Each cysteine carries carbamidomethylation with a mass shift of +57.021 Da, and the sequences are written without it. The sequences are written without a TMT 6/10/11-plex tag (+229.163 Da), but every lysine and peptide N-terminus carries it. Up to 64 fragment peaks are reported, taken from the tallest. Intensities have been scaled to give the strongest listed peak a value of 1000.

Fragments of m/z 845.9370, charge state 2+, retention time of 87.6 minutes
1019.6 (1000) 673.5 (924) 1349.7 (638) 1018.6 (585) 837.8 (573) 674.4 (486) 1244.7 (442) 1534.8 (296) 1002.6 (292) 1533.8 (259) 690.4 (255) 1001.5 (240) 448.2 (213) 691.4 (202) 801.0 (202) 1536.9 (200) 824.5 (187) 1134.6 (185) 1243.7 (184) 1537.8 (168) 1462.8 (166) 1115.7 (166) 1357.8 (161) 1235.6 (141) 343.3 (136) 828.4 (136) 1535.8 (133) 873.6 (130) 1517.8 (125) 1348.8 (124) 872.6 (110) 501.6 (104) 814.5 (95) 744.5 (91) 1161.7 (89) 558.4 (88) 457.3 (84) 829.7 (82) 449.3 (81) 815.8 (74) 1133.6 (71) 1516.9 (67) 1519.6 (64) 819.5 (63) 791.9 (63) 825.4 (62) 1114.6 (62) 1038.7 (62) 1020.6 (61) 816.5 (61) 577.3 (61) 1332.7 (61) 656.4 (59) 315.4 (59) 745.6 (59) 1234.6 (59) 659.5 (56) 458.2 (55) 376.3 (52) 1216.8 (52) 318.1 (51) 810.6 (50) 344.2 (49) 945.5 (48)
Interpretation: INTDAQELELCR [very high]
Modifications: only the fixed ones
Calculated monoisotopic mass: 1689.8559 Da
Bond coverage: 10 of 11
Protein: Isoform 2 of Protein furry homolog-like (FRYL, O94915-2)
Position in protein: 212-223
Organism: Homo sapiens
Precursor neutral mass: 1689.859 Da
Order taken from the database: L10-C11
Ions assigned:
315.4 → a1
318.1 → y2-NH3
343.3 → b1
448.2 → y3
449.3 → y3 M+1
457.3 → b2
558.4 → b3
577.3 → y4
656.4 → b4-NH3
673.5 → b4
674.4 → b4 M+1
690.4 → y5
744.5 → b5
819.5 → y6
837.8 → p-NH3++
872.6 → b6
1001.5 → b7
1018.6 → y8
1114.6 → b8
1133.6 → y9
1234.6 → y10
1243.7 → b9
1348.8 → y11
1516.9 → b11

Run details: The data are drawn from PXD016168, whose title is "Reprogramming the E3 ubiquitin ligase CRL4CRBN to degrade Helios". Sample from Homo sapiens. Recorded for this sample: run type: fraction series; strain: Jurkat; material: cells; health: T-cell acute lymphoblastic leukemia cell line; time: 4 hours; tmt channels: vehicle (DMSO) x3, ALV1 1 µM, ALV2 1 µM; fraction: 13. Protease used: trypsin. For these measurements the instrument was Orbitrap Fusion Lumos and fragmentation was done by CID. Fragment masses are of low resolution, good to about 0.5 m/z.